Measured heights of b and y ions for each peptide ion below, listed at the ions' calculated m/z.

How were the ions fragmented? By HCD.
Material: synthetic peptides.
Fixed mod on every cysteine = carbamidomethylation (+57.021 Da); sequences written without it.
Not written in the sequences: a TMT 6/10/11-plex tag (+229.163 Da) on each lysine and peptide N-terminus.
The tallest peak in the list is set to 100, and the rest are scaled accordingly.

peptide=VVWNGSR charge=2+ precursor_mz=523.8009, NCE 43
<pre>
• 175.119;77 [y1]
• 262.151;7 [y2]
• 319.172;21 [y3]
• 329.239;99 [b1]
• 428.307;100 [b2]
• 433.215;13 [y4]
• 614.386;26 [b3]
• 619.295;24 [y5]
• 718.363;37 [y6]
• 728.429;16 [b4]
• 785.451;14 [b5]
</pre>

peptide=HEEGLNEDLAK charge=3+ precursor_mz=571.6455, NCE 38
<pre>
• 248.639;4 [b2++]
• 313.161;10 [b3++]
• 341.672;40 [b4++]
• 367.229;22 [b1]
• 376.276;57 [y1]
• 398.214;9 [b5++]
• 447.313;100 [y2]
• 455.235;16 [b6++]
• 496.272;18 [b2]
• 519.756;8 [b7++]
• 560.397;32 [y3]
• 577.270;11 [b8++]
• 625.314;19 [b3]
• 675.424;25 [y4]
• 682.336;50 [b4]
• 795.420;23 [b5]
• 804.466;7 [y5]
• 909.463;8 [b6]
• 918.509;3 [y6]
• 1038.505;1 [b7]
• 1153.532;7 [b8]
</pre>

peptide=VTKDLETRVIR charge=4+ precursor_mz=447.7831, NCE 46
<pre>
• 175.119;80 [y1]
• 272.190;5 [y4++]
• 288.203;21 [y2]
• 322.714;55 [y5++]
• 329.239;29 [b1]
• 387.271;37 [y3]
• 394.276;18 [b3++]
• 430.286;12 [b2]
• 443.777;25 [y7++]
• 451.789;100 [b4++]
• 501.291;5 [y8++]
• 508.331;8 [b5++]
• 538.671;1 [b10+++]
• 572.853;8 [b6++]
• 623.376;3 [b7++]
• 644.420;2 [y5]
• 701.427;2 [b8++]
• 730.443;6 [y10++]
• 773.463;2 [y6]
• 886.547;2 [y7]
</pre>

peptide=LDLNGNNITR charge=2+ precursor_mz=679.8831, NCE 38
<pre>
• 175.119;60 [y1]
• 276.167;12 [y2]
• 343.254;31 [b1]
• 389.251;8 [y3]
• 458.281;100 [b2]
• 503.294;6 [y4]
• 571.365;23 [b3]
• 617.337;4 [y5]
• 674.358;12 [y6]
• 685.408;22 [b4]
• 742.430;16 [b5]
• 788.401;15 [y7]
• 856.473;26 [b6]
• 901.485;65 [y8]
• 970.516;40 [b7]
• 1016.512;30 [y9]
• 1083.600;7 [b8]
• 1184.647;13 [b9]
</pre>